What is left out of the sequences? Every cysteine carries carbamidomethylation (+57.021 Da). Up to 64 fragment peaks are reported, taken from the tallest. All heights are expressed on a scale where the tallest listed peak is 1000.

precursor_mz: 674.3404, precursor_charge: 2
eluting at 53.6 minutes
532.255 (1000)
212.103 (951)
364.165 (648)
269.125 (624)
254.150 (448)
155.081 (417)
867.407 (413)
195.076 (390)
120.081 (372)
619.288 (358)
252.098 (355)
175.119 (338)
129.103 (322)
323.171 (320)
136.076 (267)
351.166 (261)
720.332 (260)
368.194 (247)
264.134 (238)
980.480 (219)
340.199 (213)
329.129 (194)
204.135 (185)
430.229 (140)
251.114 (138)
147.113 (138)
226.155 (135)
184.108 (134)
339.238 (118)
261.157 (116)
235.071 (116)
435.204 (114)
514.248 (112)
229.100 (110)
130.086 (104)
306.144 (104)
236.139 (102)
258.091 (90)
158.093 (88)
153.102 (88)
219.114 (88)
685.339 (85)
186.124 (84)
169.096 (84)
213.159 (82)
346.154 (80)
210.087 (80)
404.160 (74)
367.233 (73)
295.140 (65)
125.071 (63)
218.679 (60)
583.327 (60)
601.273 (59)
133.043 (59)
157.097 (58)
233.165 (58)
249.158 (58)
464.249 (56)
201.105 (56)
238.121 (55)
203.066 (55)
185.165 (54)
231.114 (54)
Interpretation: NPGVIFTSPACGK
Reliability: secure, 99%
Mods: only the fixed ones
Precursor mass error: +0.7 ppm
Matched intensity: 73%
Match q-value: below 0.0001
Order not fixed by the main ion series: N1-P2
Fragment annotation:
  120.081 imm(F)
  129.103 y1-H2O
  130.086 y1-NH3
  133.043 imm(C(cam))
  147.113 y1
  155.081 internal-PG
  157.097 internal-GV
  169.096 internal-PA
  184.108 a2
  185.165 internal-VI-CO
  186.124 y2-H2O
  195.076 b2-NH3
  204.135 y2
  212.103 b2
  213.159 internal-VI
  251.114 b3-H2O
  252.098 b3-NH3
  254.150 internal-PGV
  269.125 b3
  329.129 internal-PAC
  340.199 a4
  346.154 y3-H2O
  351.166 b4-NH3
  364.165 y3
  367.233 internal-PGVI
  368.194 b4
  435.204 y4
  464.249 b5-NH3
  532.255 y5
  601.273 y6-H2O
  619.288 y6
  720.332 y7
  867.407 y8
  980.480 y9

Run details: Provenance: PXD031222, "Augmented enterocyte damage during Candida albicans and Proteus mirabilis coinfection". Organisms in this study: Candida albicans and Proteus mirabilis HI4320. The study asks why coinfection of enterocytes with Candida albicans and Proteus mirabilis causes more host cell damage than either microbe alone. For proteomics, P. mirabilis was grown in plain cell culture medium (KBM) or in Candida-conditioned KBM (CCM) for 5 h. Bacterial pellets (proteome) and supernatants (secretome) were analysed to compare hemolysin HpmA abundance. The sample: strain: HI4320; medium: KBM cell culture medium; treatment: none (unconditioned medium); time: 5 h. Protein cleavage by trypsin. Spectrometer: Q Exactive HF.